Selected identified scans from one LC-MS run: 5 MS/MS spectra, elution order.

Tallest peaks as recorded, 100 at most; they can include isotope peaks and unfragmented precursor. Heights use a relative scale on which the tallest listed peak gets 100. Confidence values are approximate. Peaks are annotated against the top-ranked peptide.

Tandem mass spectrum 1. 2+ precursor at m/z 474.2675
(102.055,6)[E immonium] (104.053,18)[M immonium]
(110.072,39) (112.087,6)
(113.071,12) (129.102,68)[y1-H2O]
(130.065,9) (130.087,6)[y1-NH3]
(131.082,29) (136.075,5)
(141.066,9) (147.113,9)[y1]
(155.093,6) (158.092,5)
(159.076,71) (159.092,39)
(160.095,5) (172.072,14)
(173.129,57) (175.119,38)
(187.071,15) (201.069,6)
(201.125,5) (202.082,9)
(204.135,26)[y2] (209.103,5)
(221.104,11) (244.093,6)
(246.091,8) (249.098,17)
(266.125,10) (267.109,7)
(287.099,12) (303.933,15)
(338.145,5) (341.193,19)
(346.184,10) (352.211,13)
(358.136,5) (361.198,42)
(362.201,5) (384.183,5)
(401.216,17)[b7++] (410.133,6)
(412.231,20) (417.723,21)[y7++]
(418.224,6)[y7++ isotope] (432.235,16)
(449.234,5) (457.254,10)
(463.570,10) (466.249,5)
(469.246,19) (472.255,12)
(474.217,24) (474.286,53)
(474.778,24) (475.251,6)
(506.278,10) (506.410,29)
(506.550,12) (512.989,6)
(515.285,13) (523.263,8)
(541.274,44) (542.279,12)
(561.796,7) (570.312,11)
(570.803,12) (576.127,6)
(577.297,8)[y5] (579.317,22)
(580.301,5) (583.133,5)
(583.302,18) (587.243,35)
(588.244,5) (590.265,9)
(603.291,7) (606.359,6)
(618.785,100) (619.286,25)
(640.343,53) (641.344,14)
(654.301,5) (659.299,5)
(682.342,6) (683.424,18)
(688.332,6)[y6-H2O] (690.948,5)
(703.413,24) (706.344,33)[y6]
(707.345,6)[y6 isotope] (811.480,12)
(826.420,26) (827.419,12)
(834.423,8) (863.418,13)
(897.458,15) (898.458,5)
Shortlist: {"LKEEMLGK": "90%"}

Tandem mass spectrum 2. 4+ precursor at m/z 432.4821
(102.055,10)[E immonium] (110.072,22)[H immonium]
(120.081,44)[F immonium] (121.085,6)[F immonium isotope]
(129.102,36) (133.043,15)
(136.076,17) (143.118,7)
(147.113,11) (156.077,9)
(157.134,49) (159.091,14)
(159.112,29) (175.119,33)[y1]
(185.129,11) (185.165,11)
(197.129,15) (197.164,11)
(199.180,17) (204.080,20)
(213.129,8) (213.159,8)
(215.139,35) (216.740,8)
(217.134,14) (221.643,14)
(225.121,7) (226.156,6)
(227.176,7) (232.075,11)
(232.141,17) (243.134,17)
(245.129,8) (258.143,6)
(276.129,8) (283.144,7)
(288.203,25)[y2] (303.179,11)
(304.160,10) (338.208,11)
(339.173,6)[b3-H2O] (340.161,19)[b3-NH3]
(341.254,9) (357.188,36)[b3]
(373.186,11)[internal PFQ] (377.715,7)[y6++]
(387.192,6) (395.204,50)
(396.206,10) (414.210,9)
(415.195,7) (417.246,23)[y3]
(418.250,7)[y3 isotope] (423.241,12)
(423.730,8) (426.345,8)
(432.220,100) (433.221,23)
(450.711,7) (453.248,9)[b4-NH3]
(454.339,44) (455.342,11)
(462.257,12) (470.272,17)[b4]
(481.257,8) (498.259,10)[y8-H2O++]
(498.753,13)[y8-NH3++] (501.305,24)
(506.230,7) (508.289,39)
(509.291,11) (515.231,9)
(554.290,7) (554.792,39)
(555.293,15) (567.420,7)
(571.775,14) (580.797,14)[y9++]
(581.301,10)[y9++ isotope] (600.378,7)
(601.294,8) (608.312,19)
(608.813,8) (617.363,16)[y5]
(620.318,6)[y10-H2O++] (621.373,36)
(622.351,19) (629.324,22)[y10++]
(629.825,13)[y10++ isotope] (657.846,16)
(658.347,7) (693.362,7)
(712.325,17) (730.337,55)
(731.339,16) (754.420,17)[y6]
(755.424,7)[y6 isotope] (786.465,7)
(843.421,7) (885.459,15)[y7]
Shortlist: {"KNNIPFQMHTVELR": "99%"}

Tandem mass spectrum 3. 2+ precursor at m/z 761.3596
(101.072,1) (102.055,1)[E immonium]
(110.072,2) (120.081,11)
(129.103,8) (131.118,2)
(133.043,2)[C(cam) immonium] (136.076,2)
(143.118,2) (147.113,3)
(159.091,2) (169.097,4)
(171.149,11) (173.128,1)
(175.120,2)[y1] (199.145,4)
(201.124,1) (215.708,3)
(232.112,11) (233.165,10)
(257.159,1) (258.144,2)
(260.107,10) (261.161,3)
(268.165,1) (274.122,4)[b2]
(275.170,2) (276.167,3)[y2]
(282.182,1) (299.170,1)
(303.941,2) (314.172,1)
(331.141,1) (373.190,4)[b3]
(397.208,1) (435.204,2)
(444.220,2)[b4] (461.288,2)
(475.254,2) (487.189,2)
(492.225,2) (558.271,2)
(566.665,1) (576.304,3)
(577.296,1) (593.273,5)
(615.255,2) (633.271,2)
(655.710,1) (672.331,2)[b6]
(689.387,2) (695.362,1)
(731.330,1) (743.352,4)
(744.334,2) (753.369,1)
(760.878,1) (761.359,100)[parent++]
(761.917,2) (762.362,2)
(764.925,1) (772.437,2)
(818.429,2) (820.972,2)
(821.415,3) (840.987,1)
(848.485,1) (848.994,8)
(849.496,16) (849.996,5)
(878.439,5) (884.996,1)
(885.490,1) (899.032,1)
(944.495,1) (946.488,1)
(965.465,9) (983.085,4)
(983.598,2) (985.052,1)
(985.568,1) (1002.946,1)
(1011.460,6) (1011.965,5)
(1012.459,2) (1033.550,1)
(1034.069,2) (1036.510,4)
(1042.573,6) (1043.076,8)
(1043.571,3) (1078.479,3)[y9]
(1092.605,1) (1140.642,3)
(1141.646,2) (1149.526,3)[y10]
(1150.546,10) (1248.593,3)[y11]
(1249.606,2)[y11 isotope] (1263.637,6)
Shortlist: {"IC[Carbamidomethyl]VAIDEC[Carbamidomethyl]GLDTR": "90%"}
Likely co-fragmented peptide: C[Carbamidomethyl]VINASGPFTDSVR/2 at m/z 761.87, with 260.107 b2; 558.271 b5; 577.296 y5; 821.415 y7; 878.439 y8; 965.465 y9; 1036.510 y10; 1150.546 y11; 1263.637 y12

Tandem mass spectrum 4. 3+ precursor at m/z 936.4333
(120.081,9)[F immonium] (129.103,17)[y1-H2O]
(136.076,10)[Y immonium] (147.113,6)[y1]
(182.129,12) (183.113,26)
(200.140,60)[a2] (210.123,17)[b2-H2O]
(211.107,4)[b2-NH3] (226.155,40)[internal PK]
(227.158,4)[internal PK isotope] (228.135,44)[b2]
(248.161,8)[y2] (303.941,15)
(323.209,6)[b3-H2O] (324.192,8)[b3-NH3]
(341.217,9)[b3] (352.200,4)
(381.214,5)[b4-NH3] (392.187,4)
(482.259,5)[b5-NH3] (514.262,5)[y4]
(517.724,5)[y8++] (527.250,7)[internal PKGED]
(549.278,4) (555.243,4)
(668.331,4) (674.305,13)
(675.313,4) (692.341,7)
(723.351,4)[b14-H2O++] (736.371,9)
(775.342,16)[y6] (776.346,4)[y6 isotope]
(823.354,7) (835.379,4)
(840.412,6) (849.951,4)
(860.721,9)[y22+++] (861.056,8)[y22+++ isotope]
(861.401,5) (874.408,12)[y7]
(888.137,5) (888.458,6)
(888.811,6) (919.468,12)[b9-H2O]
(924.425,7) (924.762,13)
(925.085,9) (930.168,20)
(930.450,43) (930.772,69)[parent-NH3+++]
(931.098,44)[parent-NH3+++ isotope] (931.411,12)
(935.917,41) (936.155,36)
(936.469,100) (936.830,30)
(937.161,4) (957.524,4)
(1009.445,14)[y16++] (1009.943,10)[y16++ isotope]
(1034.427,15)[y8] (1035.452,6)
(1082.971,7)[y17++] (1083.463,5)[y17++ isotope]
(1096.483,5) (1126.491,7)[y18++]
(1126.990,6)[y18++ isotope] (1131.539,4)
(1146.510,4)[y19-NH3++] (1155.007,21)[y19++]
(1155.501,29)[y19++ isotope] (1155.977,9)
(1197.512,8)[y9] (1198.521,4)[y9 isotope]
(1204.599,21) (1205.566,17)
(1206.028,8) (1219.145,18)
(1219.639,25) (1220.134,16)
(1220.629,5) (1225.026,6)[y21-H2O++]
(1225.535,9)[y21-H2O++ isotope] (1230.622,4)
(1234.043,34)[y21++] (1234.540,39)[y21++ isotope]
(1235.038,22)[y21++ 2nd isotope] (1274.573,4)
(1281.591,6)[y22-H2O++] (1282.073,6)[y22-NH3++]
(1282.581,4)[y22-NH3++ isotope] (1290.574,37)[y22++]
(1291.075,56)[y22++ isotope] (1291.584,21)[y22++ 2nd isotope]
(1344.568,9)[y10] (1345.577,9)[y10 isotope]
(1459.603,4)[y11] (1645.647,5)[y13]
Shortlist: {"QVIGTGSFFPKGEDFYC[Carbamidomethyl]VTC[Carbamidomethyl]HETK": "99%"}

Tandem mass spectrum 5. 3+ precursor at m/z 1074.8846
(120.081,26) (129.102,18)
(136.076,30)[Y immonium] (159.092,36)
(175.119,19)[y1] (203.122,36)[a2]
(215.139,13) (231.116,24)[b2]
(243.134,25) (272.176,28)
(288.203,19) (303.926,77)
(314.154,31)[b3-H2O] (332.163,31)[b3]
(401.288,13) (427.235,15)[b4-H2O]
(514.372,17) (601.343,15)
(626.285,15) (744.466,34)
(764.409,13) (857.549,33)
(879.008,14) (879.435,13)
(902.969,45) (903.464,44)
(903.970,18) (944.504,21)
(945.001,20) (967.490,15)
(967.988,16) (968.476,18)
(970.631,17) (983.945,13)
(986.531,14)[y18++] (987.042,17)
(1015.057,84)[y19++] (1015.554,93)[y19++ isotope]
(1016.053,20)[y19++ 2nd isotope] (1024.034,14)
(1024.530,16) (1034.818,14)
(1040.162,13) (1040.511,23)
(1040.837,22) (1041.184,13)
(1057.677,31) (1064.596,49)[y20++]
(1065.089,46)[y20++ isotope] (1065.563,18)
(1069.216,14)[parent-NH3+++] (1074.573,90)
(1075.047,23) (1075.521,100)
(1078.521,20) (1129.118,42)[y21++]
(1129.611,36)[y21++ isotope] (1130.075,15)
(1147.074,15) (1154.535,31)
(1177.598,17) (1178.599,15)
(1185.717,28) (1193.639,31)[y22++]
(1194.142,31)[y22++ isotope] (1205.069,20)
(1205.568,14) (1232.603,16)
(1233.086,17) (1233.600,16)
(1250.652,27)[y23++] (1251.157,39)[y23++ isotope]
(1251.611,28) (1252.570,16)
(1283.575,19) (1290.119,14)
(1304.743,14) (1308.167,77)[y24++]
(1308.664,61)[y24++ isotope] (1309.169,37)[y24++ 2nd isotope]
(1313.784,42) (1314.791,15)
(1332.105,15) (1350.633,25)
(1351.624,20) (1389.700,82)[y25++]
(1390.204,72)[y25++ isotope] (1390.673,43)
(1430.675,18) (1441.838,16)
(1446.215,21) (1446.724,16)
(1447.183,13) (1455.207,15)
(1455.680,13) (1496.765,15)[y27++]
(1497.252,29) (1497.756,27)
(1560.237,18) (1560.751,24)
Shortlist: {"MVTLYDNEEVGSESAQGAQSLLTELILRR": "90%"}

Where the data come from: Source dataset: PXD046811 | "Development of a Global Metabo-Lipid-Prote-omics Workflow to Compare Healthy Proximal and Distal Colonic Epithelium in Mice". The sample originates from Mus musculus. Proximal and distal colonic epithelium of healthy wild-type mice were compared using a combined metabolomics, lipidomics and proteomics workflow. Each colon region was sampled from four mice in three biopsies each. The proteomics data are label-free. The sample: genotype: wild type; health: healthy. Digestion was done with trypsin. The instrument was Q Exactive HF-X, and the fragmentation method was HCD.